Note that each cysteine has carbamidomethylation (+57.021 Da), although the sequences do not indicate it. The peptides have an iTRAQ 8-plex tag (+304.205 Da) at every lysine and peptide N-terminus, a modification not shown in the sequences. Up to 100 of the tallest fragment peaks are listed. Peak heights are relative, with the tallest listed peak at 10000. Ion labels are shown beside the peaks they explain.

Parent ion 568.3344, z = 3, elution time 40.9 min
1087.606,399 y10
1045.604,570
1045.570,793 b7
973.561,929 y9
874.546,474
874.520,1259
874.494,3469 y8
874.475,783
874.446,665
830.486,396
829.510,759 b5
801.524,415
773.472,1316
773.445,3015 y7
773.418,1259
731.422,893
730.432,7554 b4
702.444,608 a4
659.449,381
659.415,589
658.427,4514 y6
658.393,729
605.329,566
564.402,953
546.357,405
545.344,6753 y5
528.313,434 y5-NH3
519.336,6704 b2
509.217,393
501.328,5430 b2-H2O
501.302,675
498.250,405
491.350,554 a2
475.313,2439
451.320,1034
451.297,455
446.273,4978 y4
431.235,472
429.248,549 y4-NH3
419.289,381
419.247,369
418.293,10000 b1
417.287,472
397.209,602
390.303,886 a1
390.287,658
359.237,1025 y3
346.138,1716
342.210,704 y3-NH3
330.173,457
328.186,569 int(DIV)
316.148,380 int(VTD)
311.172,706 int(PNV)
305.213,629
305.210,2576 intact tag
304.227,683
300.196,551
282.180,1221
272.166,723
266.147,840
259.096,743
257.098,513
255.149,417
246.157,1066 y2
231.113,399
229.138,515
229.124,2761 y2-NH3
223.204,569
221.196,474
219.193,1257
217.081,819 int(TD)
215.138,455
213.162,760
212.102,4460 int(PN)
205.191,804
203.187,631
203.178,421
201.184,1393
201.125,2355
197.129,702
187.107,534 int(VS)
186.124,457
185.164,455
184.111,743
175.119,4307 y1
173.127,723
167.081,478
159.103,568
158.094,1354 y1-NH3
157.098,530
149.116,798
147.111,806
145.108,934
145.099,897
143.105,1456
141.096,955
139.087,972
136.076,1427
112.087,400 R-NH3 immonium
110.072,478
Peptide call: LTPNVTDIVSIAR, 99%
Mods: only the fixed ones; Molecular formula: C68[13C]7H131N20[15N]O23; Error: -6.9 ppm; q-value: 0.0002; Protein's organism: Felis catus

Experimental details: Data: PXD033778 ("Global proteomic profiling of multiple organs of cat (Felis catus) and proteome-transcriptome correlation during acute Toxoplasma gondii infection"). The origin of the sample is Felis catus. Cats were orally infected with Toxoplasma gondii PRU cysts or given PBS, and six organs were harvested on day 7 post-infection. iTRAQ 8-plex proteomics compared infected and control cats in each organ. Sample details: time: 7 days post-infection. The digestion used trypsin. Mass spectrometer used: TripleTOF 5600.